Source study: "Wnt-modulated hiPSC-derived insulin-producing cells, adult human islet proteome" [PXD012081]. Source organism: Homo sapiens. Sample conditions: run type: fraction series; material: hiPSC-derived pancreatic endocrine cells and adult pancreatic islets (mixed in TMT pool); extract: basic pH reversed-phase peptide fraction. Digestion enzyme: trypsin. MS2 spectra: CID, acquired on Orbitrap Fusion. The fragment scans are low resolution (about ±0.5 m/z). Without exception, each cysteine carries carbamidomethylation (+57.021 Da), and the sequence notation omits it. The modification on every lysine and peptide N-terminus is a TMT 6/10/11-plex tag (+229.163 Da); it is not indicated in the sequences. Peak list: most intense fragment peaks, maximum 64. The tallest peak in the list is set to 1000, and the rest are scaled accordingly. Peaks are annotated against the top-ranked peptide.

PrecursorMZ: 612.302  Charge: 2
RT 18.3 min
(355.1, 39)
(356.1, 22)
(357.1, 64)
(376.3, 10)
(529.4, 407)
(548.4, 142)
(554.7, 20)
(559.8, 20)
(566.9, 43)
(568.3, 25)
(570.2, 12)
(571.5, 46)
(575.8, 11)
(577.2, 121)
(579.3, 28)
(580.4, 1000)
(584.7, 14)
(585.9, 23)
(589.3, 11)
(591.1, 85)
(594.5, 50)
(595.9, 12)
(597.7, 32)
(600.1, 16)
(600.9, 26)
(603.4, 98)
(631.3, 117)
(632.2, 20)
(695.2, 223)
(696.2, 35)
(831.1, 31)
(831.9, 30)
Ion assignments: 529.4 [b3] | 695.2 [y5] | 603.4 [parent-H2O++] | 696.2 [y5 M+1]
Call: ALDPM(ox)M(ox)ER [toss-up]
Neutral mass: 1222.589 Da